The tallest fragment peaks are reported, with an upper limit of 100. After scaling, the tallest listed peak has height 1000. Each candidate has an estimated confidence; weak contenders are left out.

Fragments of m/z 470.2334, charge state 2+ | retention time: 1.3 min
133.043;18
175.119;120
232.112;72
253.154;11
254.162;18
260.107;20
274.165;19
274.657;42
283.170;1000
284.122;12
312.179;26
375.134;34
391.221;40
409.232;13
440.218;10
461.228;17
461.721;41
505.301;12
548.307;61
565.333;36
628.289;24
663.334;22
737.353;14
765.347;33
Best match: C[+57.0215]VDPRHR
Probability: 98%
Also possible: n/a
Elemental formula: C37H62N16O11S
Calculated monoisotopic mass: 938.4505 Da
Precursor mass error: +1.9 ppm
Matched intensity: 96%
From protein: Inter-alpha-trypsin inhibitor heavy chain H4 (ITIH4, Q14624)
Protein positions: 747-753
Taxon: Homo sapiens
Precursor neutral mass: 938.452 Da
Cleavage: one end was not made by the enzyme
Annotation: a1 133.043; y1 175.119; a2 232.112; int. PR 254.162; b2 260.107; y4-NH3++ 274.657; y4++ 283.170; y2 312.179; b3 375.134; int. PRH 391.221; prec-H2O++ 461.228; prec-NH3++ 461.721; y4-NH3 548.307; y4 565.333; b5 628.289; y5-NH3 663.334; a6 737.353; b6 765.347

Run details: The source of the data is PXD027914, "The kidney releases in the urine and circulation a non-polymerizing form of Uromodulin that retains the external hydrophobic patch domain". Species sampled: Homo sapiens. Experimental condition: method: Orbitrap Fusion Lumos, chymotrypsin digest, EThcD. Digestion was done with chymotrypsin. For these spectra the fragmentation method was HCD.